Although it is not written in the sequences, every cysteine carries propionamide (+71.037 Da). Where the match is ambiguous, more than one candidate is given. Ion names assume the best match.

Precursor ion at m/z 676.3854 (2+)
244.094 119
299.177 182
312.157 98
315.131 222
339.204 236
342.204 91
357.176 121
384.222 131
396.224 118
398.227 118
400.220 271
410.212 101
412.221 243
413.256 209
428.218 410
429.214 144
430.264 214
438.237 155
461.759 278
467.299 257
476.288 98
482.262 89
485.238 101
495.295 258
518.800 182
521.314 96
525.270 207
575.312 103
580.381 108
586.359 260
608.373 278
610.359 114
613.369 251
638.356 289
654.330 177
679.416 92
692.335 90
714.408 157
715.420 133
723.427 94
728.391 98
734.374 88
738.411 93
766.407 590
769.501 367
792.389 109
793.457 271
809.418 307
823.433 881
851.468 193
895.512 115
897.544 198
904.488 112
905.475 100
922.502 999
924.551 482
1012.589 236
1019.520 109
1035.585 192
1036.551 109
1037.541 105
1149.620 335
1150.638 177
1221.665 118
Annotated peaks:
430.264: y5+
586.359: y7+ +GV
714.408: y8+ +Q
924.551: y10+ +PL
357.176: b4+
428.218: b5+ +A
525.270: b6+ +P
638.356: b7+ +L
766.407: b8+ +Q
823.433: b9+ +G
922.502: b10+ +V
1035.585: b11+ +L
1149.620: b13+ +GG
1221.665: y14-NH3+
904.488: b10-H2O+
905.475: b10-NH3+
400.220: a5+
610.359: a7+
738.411: a8+
244.094: int AGD
315.131: int AGDA
339.204: int PLQ
396.224: int PLQG
495.295: int PLQGV
Suggested sequence: IAGDAPLQGVLGGAL, probability 0.99
PTMs: none; Molecular formula: C60H102N16O19; Calculated mass: 1350.7507 Da; Mass error: +4.1 ppm; Cleavages seen: 9 of 14; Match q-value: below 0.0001; Protein: Brevican core protein (BCAN, Q96GW7); Position in protein: 39-53; Protein's organism: Homo sapiens; Specificity: one end was not made by the enzyme; Stretches of unproven order: I1-D4, A14-L15

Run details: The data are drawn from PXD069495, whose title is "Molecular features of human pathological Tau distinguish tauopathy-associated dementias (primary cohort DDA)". The sample material stems from Homo sapiens. Sample details: material: cerebral cortex; clinical group: chronic traumatic encephalopathy; extract: sarkosyl-insoluble fraction. Enzyme used for proteolysis: trypsin. Run on timsTOF Pro.